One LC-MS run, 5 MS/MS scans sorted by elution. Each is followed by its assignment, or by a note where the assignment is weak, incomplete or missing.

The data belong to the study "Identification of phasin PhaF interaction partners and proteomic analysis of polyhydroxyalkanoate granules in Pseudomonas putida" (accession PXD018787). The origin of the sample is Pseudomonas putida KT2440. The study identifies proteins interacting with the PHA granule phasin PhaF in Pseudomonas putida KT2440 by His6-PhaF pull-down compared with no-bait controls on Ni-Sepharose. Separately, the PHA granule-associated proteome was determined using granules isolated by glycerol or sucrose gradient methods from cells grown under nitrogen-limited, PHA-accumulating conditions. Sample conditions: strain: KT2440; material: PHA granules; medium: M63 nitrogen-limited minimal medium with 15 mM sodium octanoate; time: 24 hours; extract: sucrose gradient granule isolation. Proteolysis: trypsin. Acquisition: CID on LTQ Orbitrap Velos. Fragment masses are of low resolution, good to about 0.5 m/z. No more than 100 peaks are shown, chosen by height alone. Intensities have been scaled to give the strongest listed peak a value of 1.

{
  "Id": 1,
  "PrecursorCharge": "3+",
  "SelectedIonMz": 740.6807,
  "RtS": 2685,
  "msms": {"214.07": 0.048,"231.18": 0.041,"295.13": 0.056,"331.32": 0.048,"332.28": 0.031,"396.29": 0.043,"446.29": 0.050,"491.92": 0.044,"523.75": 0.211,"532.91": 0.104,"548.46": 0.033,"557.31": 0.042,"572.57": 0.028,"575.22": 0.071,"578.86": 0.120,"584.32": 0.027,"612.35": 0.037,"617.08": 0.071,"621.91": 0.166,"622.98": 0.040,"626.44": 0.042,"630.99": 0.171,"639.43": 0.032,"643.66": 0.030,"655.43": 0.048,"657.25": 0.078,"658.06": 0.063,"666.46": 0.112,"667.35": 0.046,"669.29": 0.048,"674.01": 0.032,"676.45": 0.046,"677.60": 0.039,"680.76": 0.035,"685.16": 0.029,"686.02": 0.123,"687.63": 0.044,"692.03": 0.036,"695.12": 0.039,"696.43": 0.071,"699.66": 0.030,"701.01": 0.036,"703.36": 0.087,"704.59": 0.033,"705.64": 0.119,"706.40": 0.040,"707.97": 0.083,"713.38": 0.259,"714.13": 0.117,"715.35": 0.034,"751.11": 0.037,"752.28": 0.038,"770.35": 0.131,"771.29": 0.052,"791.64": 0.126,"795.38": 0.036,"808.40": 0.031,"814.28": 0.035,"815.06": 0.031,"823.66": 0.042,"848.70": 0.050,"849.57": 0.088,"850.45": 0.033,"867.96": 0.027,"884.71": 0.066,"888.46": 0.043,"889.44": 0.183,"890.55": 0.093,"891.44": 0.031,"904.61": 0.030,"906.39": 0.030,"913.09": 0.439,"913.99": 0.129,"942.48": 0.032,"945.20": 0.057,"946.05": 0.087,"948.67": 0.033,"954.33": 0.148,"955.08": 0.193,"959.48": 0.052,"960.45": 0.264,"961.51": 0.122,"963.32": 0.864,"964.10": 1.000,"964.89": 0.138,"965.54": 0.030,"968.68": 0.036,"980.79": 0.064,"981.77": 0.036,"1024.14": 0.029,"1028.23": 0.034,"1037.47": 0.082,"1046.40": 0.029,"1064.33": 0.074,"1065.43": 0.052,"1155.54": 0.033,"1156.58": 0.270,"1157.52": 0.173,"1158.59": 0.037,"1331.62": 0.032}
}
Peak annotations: y3+ +AIK = 331.32, y4+ +N(+0.98) = 446.29, y5+ +E = 575.22, y6+ +Q = 703.36, y7+ +W = 889.44, y8+ +A = 960.45, y10+ +PV = 1156.58, y10++ = 578.86, y13++ +PGD = 713.38, y14++ +R = 791.64, y17++ +GAD = 913.09, y18++ +T = 963.32, b2+ +FM(+15.99) = 295.13, b7+ = 795.38, b10+ +PGD = 1064.33, b10++ = 532.91, b12++ +PV = 630.99, b13+ +A = 1331.62, b13++ = 666.46, y5-H2O+ = 557.31, y8-H2O+ = 942.48, b10-H2O++ = 523.75, b12-H2O++ = 621.91, b19++ or y19++ = 1037.47, y7+ isotope = 890.55, y8+ isotope = 961.51, b10+ isotope = 1065.43, y10+ isotope = 1157.52
Call: FM(+15.99)TGADRPGDPVAWQEN(+0.98)AIK [95%]
Precursor error: -5.2 ppm | Protein match: Poly(3-hydroxyalkanoate) polymerase 1 (phaA, Q88D25)

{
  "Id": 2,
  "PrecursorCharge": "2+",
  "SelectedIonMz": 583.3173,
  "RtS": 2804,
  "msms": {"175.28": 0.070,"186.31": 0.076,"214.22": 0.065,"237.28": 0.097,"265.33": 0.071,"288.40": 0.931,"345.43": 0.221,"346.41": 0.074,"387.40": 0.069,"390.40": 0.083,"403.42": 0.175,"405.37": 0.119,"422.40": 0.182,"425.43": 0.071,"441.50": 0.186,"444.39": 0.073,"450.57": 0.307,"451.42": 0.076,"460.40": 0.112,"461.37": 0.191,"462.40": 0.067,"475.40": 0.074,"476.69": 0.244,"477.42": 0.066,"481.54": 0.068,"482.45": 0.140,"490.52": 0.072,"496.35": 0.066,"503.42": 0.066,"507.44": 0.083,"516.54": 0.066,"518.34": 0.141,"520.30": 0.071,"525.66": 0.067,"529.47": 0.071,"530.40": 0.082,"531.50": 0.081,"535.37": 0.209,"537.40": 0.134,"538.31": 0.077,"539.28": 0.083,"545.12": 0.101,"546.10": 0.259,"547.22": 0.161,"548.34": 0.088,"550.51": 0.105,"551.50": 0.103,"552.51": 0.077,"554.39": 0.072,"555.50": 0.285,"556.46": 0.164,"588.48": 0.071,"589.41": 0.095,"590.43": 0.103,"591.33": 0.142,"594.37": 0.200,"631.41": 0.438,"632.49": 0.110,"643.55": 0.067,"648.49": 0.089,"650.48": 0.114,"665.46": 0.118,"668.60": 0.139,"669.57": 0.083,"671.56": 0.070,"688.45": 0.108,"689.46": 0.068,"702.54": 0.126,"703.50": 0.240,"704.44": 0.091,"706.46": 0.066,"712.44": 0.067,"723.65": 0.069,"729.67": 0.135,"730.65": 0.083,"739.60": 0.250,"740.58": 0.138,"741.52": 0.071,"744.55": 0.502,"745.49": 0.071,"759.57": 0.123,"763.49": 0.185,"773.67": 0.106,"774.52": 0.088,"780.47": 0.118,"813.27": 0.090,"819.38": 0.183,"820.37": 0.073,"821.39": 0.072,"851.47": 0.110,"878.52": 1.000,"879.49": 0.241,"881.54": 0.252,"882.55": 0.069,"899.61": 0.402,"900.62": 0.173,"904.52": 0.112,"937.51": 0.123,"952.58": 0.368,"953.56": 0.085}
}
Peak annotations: y1+ +R = 175.28, y2+ +L = 288.40, y3+ +D = 403.42, y4+ +D = 518.34, y5+ +L = 631.41, y6+ +L = 744.55, y7+ +H = 881.54, y7++ = 441.50, y8+ +A = 952.58, b2+ +(+57.02)-GV = 214.22, b4+ +AH = 422.40, b5+ +L = 535.37, b6+ +L = 648.49, b7+ +D = 763.49, b8+ +D = 878.52, a2+ = 186.31, y5+ isotope = 632.49, b8+ isotope = 879.49, y7+ isotope = 882.55, y8+ isotope = 953.56
Call: (+57.02)-GVAHLLDDLR [65%]

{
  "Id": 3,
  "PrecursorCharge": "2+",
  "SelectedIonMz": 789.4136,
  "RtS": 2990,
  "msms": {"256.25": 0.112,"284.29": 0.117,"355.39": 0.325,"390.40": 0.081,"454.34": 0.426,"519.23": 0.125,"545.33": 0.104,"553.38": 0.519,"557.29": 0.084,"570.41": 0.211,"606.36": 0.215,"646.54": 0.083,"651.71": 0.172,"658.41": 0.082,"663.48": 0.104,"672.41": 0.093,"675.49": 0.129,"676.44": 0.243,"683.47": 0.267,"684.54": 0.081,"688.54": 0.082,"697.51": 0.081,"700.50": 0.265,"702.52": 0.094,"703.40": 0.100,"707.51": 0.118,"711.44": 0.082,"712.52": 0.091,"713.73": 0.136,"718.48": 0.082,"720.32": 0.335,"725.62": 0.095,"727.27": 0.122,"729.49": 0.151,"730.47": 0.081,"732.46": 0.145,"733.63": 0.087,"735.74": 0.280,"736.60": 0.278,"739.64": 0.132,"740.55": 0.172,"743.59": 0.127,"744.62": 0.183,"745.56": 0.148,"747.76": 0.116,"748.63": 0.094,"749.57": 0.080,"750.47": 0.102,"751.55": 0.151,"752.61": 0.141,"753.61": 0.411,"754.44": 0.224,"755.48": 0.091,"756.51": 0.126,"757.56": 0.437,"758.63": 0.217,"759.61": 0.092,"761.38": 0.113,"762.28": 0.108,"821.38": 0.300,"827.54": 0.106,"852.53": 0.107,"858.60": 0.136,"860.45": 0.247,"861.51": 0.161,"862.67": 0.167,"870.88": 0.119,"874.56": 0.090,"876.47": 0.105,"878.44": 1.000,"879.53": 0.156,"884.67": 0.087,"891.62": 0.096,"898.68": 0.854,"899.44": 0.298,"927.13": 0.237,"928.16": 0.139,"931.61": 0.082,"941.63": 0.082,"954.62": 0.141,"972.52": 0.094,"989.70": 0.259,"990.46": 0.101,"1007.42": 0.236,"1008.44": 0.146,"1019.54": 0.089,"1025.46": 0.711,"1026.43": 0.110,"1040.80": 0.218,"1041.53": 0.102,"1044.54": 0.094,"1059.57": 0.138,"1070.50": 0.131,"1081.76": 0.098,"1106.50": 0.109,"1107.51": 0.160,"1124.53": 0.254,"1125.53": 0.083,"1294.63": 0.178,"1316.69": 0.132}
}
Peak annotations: y4+ = 519.23, y5+ +S = 606.36, y6+ +N = 720.32, y7+ +T = 821.38, y8+ +G = 878.44, y9+ +F = 1025.46, y10+ +V = 1124.53, y12+ +AV = 1294.63, b2+ +(+57.02)-LI = 284.29, b3+ +A = 355.39, b4+ +V = 454.34, b5+ +V = 553.38, b6+ +F = 700.50, b7+ +G = 757.56, b8+ +T = 858.60, b9+ +N = 972.52, b10+ +S = 1059.57, b12+ +EQ = 1316.69, y8-H2O+ = 860.45, y10-NH3+ = 1107.51, b9-H2O+ = 954.62, a2+ = 256.25, b7+ isotope = 758.63, y8-H2O+ isotope = 861.51, y8+ isotope = 879.53, y9+ isotope = 1026.43, y10+ isotope = 1125.53
Call: (+57.02)-LIAVVFGTNSEQSR [75%]

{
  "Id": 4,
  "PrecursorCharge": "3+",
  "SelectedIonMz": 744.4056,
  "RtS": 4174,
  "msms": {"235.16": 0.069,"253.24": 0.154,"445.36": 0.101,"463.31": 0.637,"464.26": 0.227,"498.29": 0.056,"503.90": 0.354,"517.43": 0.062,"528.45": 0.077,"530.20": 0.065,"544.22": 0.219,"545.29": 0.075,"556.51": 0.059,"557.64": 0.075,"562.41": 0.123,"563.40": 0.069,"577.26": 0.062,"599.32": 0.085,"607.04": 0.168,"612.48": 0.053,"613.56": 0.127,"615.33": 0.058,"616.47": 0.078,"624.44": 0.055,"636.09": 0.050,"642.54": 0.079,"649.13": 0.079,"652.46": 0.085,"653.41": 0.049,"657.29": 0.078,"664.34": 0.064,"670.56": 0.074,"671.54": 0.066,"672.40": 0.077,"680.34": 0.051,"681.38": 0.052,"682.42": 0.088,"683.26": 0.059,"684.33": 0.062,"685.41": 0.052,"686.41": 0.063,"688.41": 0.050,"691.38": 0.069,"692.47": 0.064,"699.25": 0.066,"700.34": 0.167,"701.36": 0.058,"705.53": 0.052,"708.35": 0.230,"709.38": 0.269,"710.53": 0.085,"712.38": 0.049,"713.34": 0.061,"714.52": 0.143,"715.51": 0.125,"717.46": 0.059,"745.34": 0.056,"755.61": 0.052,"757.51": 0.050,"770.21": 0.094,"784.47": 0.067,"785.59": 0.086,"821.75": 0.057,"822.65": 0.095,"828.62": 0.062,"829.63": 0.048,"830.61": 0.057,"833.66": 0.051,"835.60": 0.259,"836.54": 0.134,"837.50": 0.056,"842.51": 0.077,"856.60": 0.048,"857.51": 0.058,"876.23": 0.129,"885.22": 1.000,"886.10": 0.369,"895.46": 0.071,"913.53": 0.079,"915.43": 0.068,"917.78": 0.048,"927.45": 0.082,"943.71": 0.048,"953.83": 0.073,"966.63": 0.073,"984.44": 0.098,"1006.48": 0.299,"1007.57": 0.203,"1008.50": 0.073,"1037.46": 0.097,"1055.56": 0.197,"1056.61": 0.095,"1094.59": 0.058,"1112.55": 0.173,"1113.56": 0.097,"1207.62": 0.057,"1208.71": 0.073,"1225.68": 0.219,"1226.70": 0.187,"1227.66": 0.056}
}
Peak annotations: y2+ +PH = 253.24, y4+ +PL = 463.31, y5+ +V = 562.41, y9+ = 1006.48, y9++ = 503.90, y12++ +AGL = 624.44, b9+ = 842.51, b10+ +A = 913.53, b11+ +A = 984.44, b12+ +A = 1055.56, b13+ +G = 1112.55, b14+ +L = 1225.68, b14++ = 613.56, b18++ = 835.60, b19++ +V = 885.22, y2-H2O+ = 235.16, y4-H2O+ = 445.36, b10-H2O+ = 895.46, b13-H2O+ = 1094.59, b14-H2O+ = 1207.62, y4+ isotope = 464.26, y9+ isotope = 1007.57, b12+ isotope = 1056.61, b13+ isotope = 1113.56, b14+ isotope = 1226.70
Call: AGALTVSELAAAGLPSM(+15.99)LVPLPH [90%]
Precursor error: -3.7 ppm | Protein match: UDP-N-acetylglucosamine--N-acetylmuramyl-(pentapeptide) pyrophosphoryl-undecaprenol N-acetylglucosamine transferase (murG, Q88N76)

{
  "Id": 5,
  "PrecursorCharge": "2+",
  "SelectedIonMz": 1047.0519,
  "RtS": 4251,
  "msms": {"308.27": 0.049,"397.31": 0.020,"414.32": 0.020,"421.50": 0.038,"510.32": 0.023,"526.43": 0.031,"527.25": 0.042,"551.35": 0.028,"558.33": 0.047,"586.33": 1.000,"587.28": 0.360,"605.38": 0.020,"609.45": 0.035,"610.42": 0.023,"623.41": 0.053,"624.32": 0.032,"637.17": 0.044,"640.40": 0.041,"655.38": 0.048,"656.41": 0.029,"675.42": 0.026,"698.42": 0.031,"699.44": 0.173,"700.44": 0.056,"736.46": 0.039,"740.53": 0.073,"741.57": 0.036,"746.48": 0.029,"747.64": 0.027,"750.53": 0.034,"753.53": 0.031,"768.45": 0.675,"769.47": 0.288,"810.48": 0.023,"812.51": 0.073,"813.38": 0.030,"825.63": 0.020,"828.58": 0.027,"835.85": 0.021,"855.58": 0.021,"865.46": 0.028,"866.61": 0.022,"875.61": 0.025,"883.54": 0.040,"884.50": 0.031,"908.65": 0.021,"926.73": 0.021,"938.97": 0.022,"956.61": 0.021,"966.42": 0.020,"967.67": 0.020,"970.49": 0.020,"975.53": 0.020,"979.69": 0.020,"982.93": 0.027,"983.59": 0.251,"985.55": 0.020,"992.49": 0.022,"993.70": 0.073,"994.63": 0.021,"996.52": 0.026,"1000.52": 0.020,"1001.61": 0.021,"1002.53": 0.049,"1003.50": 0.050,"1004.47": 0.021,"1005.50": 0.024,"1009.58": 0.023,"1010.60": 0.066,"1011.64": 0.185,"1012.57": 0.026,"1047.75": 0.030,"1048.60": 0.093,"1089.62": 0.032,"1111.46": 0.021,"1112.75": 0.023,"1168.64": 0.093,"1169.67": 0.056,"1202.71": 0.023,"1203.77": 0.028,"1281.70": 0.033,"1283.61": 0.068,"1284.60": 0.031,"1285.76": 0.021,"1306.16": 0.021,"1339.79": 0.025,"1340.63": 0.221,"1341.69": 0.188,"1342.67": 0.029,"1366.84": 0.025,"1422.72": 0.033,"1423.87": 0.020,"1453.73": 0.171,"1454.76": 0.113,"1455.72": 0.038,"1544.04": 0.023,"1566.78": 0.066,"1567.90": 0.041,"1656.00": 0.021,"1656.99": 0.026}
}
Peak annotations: y4+ = 551.35, y5+ +F = 698.42, y6+ +N = 812.51, y7+ +A = 883.54, y8+ +L = 996.52, y10+ +GD = 1168.64, y11+ +N(+0.98) = 1283.61, y12+ +G = 1340.63, y13+ +I = 1453.73, y14+ +I = 1566.78, b4+ = 414.32, b5+ +L = 527.25, b6+ +I = 640.40, b7+ +I = 753.53, b8+ +G = 810.48, b13+ = 1281.70, b16+ +NFL = 1656.00, y7-H2O+ = 865.46, b5-NH3+ = 510.32, b6-NH3+ = 623.41, b7-NH3+ = 736.46, y6+ isotope = 813.38, y10+ isotope = 1169.67, y11+ isotope = 1284.60, y12+ isotope = 1341.69, y13+ isotope = 1454.76, y14+ isotope = 1567.90, b16+ isotope = 1656.99
Call: LDNALIIGN(+0.98)GDLANFLYQK [90%]
Precursor error: +2.5 ppm | Protein match: Sugar transferase (PP_3142, Q88I59)